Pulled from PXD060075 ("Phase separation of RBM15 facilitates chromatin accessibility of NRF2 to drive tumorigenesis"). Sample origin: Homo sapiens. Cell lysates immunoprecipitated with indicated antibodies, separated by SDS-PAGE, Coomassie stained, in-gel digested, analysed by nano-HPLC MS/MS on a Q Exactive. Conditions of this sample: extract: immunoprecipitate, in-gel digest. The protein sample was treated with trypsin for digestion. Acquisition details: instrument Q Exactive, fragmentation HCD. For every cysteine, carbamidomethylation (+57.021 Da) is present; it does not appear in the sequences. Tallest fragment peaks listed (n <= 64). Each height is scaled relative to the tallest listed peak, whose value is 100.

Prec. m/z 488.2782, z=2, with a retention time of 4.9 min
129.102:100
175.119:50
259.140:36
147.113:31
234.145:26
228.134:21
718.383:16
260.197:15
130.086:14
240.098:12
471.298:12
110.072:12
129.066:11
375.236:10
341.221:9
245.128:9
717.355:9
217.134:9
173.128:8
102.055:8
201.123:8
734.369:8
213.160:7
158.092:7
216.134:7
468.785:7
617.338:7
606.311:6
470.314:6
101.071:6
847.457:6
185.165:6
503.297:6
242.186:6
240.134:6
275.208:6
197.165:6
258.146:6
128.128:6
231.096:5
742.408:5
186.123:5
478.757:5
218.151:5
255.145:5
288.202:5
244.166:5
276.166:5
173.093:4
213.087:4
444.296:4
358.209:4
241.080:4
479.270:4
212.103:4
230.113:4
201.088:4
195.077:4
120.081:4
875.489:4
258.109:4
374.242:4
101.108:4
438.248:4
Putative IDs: {"KIQSLGDSK": 0.99}
Monoisotopic mass: 974.5397 Da | Precursor error: +2.2 ppm | Explained intensity: 34% | Bond coverage: 5 of 8 | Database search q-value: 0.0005 | Precursor neutral mass: 974.542 Da | Stretches of unproven order: S4-D7
Peak assignments:
ion	m/z
immonium Q	101.071
a1	101.108
y1-H2O	129.102
y1-NH3	130.086
y1	147.113
y2-H2O	216.134
y2	234.145
b2	242.186
precursor-H2O(2+)	479.270
y6	606.311
y7	734.369
b7	742.408
y8	847.457